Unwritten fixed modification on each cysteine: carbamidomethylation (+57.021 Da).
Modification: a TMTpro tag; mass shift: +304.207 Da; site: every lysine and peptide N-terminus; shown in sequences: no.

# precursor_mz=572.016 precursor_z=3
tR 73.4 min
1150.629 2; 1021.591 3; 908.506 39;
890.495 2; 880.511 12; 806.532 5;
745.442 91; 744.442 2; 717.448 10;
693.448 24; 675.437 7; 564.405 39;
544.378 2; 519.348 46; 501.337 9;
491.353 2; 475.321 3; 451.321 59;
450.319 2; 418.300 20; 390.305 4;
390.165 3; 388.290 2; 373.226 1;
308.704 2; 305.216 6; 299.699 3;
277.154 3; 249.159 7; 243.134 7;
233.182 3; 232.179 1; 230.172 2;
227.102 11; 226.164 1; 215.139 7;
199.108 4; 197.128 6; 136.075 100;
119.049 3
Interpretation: LTPEYLELK
Posterior probability: 0.99
Alternatives: none found
Molecular formula: C68[13C]14H134N12[15N]4O22
Monoisotopic mass: 1713.0210 Da
Backbone bonds with an ion: 7 of 8
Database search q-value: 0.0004
Observed mass: 1713.026 Da
Residues the ladder does not order: P3-E4
Peak annotations: 136.075 (imm(Y)); 199.108 (internal TP); 215.139 (internal LE-CO); 226.164 (y1(2+)); 227.102 (internal PE); 243.134 (internal LE); 249.159 (internal YL-CO); 277.154 (internal YL); 305.216 (tag ion); 390.165 (internal PEY); 390.305 (a1); 418.300 (b1); 451.321 (y1); 491.353 (a2); 501.337 (b2-H2O); 519.348 (b2); 564.405 (y2); 675.437 (y3-H2O); 693.448 (y3); 717.448 (a4); 745.442 (b4); 806.532 (y4); 880.511 (a5); 890.495 (b5-H2O); 908.506 (b5); 1021.591 (b6); 1150.629 (b7)

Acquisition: Origin (species): Homo sapiens. Recorded for this sample: material: cells. Protease: trypsin. Fragmentation type: HCD.